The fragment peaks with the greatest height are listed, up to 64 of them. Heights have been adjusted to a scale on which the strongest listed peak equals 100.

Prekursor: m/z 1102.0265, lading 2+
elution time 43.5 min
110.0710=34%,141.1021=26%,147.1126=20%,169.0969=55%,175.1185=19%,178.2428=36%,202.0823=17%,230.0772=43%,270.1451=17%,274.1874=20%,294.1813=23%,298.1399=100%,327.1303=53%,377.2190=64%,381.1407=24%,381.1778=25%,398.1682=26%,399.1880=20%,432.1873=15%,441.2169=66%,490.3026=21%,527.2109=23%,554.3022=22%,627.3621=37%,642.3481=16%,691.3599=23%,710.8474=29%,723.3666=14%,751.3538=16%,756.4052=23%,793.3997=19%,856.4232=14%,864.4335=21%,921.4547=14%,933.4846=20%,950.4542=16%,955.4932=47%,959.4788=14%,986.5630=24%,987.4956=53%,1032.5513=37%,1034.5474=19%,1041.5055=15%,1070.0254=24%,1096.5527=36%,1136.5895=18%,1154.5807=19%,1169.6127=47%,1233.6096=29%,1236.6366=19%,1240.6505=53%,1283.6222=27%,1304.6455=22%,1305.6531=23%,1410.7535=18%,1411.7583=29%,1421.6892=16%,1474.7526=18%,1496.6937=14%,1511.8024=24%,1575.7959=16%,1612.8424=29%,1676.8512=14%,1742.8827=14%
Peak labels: 110.0710 is immonium H; 147.1126 is y1+; 202.0823 is a2+; 230.0772 is b2+; 294.1813 is y2+; 298.1399 is int. PAE; 327.1303 is b3+; 377.2190 is y3-CH4SO+; 381.1407 is b4-NH3+; 398.1682 is b4+; 399.1880 is int. PAET; 441.2169 is y3+; 490.3026 is y4-CH4SO+; 527.2109 is b5+; 554.3022 is y4+; 627.3621 is y5-CH4SO+; 691.3599 is y5+; 756.4052 is y6-CH4SO+; 933.4846 is y7+; 955.4932 is y17-CH4SO++; 987.4956 is y17++; 1032.5513 is y8-CH4SO+; 1070.0254 is p-CH4SO++; 1096.5527 is y8+; 1169.6127 is y9-CH4SO+; 1233.6096 is y9+; 1240.6505 is y10-CH4SO+; 1304.6455 is y10+; 1305.6531 is y10+ isotope; 1410.7535 is y12-CH4SO+; 1411.7583 is y12-CH4SO+ isotope; 1474.7526 is y12+; 1511.8024 is y13-CH4SO+; 1575.7959 is y13+; 1612.8424 is y14-CH4SO+; 1676.8512 is y14+
Matches:
#1 NDPAETTGLAHYLEHIM(+15.99)FK: 0.99
Mods: oxidation on M17 | Elemental formula: C98H147N25O31S | Theoretical neutral mass: 2202.0416 Da | Explained intensity: 67% | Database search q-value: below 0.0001 | Order not shown by the fragments: N1-D2, G8-L9, L13-E14

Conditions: The sample was sourced from Prevotella intermedia ATCC 25611 = DSM 20706. The digestion used trypsin. Acquired on Orbitrap Fusion Lumos.